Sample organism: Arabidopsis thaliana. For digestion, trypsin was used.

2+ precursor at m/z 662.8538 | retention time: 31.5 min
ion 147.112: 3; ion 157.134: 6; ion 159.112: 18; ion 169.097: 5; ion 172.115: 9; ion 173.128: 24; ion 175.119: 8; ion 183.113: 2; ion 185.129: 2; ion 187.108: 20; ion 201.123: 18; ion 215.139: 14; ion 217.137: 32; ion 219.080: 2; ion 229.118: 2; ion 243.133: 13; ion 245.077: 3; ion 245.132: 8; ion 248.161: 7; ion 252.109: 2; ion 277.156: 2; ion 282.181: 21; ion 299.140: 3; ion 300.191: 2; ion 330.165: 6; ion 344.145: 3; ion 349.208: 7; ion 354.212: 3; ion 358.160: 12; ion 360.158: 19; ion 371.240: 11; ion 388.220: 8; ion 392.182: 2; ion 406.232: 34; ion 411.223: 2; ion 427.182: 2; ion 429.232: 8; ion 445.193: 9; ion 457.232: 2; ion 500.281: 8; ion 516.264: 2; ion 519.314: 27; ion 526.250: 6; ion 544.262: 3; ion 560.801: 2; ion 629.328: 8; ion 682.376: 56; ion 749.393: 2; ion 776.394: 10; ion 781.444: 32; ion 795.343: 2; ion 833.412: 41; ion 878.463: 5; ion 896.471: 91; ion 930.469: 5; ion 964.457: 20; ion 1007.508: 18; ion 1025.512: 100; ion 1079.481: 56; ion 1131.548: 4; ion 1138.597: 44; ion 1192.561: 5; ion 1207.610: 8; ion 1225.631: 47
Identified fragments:
y1: 147.112
y2: 248.161
y3: 349.208
y4: 406.232
y5: 519.314
y6: 682.376
y7: 781.444
y8: 896.471
y9: 1025.512
y10: 1138.597
y11: 1225.631
b2: 187.108
b3: 300.191
b4: 429.232
b5: 544.262
y4-18: 388.220
y8-18: 878.463
y9-18: 1007.508
y10-18^2+: 560.801
y11-18: 1207.610
b2-18: 169.097
b3-18: 282.181
b4-18: 411.223
b5-18: 526.250
a2: 159.112
a5: 516.264
int(SL-28): 173.128
int(SL-18): 183.113
int(SL): 201.123
int(LE-28): 215.139
int(LE): 243.133
int(ED): 245.077
int(YL): 277.156
int(SLE): 330.165
int(EDV): 344.145
int(LED): 358.160
int(SLED): 445.193
int(LEDV): 457.232
First choice: VSLEDVYLGTTK
Posterior probability: 99%
Modified residues: none
Monoisotopic mass: 1323.6922 Da
Error: +0.6 ppm
Intensity explained: 72%
Backbone bonds with an ion: 11 of 11
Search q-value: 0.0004
From protein: Chaperone protein dnaJ 2 (ATJ2, P42825)
Protein's organism: Arabidopsis thaliana
Precursor neutral mass: 1323.693 Da
Likely interfering peptide: MLDMGFEEPVR (2+, m/z 662.31): y1 175.119, b2 245.132, b3 360.158, y3 371.240, y4 500.281, y5 629.328, y6 776.394, y7 833.412, y8 964.457, y9 1079.481, y10 1192.561